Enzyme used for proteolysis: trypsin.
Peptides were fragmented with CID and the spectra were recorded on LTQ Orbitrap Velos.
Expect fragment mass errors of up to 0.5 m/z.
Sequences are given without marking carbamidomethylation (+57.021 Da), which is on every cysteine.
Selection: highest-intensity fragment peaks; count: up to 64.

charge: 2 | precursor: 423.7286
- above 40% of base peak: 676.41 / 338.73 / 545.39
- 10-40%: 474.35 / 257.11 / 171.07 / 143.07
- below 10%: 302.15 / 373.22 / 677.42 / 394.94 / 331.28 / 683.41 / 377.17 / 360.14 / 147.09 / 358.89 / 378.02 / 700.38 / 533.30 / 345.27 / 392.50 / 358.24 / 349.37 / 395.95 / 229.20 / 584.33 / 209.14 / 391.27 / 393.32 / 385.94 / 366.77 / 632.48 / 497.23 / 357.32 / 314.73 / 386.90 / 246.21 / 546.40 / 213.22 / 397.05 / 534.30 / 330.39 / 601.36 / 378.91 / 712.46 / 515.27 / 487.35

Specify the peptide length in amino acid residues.
8 amino acid residues.

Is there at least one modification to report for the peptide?
Nope.

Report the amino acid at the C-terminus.
Lysine [K].

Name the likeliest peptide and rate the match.
GLMANNVK
Certainty: 99%
Lower-ranked matches: none

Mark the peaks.
143.07	a2
147.09	y1
171.07	b2
302.15	b3
338.73	y6++
345.27	a4
360.14	y3
373.22	b4
474.35	y4
545.39	y5
546.40	y5 M+1
676.41	y6
677.42	y6 M+1
683.41	b7-NH3
700.38	b7

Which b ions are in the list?
b2, b3, b4 and b7.

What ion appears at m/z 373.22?
Peak at m/z 373.22, assigned b4: the first 4 residues (GLMA), charge 1+.